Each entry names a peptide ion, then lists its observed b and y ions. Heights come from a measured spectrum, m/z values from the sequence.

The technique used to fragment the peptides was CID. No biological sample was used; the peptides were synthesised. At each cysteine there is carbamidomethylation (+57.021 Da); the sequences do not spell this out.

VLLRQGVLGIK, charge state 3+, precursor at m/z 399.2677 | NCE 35
548.86 12.0 y10++
492.32 100.0 y9++
435.78 2.0 y8++
430.30 3.0 y4+
383.75 2.0 b7++
213.16 7.0 b2+

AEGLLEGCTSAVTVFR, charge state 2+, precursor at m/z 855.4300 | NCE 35
1535.74 2.0 b15+
1388.67 7.0 b14+
1339.67 25.0 y12+
1289.60 6.0 b13+
1226.58 61.0 y11+
1188.56 26.0 b12+
1097.54 100.0 y10+
1089.49 8.0 b11+
1040.52 19.0 y9+
1018.45 5.0 b10+
931.42 8.0 b9+
880.49 25.0 y8+
830.37 8.0 b8+
819.91 1.0 y15++
779.44 22.0 y7+
755.39 12.0 y14++
726.88 6.0 y13++
692.41 15.0 y6+
670.34 13.0 b7+
621.37 18.0 y5+
613.32 15.0 b6+
522.30 57.0 y4+
484.28 8.0 b5+
421.26 10.0 y3+
371.19 5.0 b4+
322.19 15.0 y2+
258.11 3.0 b3+

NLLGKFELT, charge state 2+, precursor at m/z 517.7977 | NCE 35
915.53 29.0 b8+
807.46 100.0 y7+
802.45 11.0 b7+
694.38 80.0 y6+
673.40 5.0 b6+
637.36 6.0 y5+
526.33 2.0 b5+
509.26 86.0 y4+
460.78 12.0 y8++
458.27 36.0 b8++
404.23 5.0 y7++
401.73 3.0 b7++
398.24 7.0 b4+
362.19 2.0 y3+
347.69 2.0 y6++
341.22 38.0 b3+
233.15 5.0 y2+
228.13 29.0 b2+

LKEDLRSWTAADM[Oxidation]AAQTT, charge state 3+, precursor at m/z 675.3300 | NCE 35
952.96 38.5 b17++
902.44 90.4 b16++
838.41 42.3 b15++
824.35 1.9 y8+
802.89 13.5 b14++
767.37 3.8 b13++
693.85 5.8 b12++
638.28 1.9 y6+
636.34 100.0 b11++
600.82 7.7 b10++
599.34 1.9 b5+
565.30 5.8 b9++
514.78 3.8 b8++
486.26 3.8 b4+
221.11 3.8 y2+

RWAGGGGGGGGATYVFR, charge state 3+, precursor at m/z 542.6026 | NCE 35
1042.48 1.3 b13+
941.43 10.3 b12+
870.40 10.3 b11+
813.43 20.5 y7+
756.35 39.7 b9+
735.35 5.1 y16++
726.34 20.5 b16++
699.33 25.6 b8+
685.37 65.4 y5+
652.81 25.6 b15++
642.31 17.9 b7+
606.79 6.4 y14++
603.28 30.8 b14++
585.29 16.7 b6+
584.32 43.6 y4+
578.28 3.8 y13++
528.27 25.6 b5+
521.26 100.0 y11++
492.75 10.3 y10++
471.25 98.7 b4+
464.24 11.5 y9++
435.70 33.3 b11++
421.26 29.5 y3+
414.22 6.4 b3+
407.19 30.8 b10++
378.68 16.7 b9++
350.17 7.7 b8++
343.19 19.2 b2+
322.19 20.5 y2+
292.66 1.3 y4++
211.13 2.6 y3++
175.12 3.8 y1+

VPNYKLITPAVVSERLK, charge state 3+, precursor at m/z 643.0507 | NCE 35
1196.70 12.1 b11+
1099.65 9.1 y10+
1097.64 15.1 b10+
998.60 30.3 y9+
929.55 36.4 b8+
914.54 27.3 y16++
901.55 21.2 y8+
891.02 30.3 b16++
866.01 72.7 y15++
834.48 9.1 b15++
830.51 39.4 y7+
828.50 15.1 b7+
808.99 66.6 y14++
756.43 3.0 b14++
731.44 90.9 y6+
727.46 57.5 y13++
715.41 12.1 b6+
691.91 3.0 b13++
663.41 24.2 y12++
632.37 72.7 y5+
606.87 27.3 y11++
602.33 9.1 b5+
598.86 18.2 b11++
550.33 39.4 y10++
549.32 27.3 b10++
545.34 18.2 y4+
513.80 6.1 b9++
499.80 100.0 y9++
474.23 9.1 b4+
451.28 9.1 y8++
416.30 18.2 y3+
415.76 15.1 y7++
414.75 3.0 b7++
366.22 15.1 y6++
316.69 3.0 y5++
311.17 3.0 b3+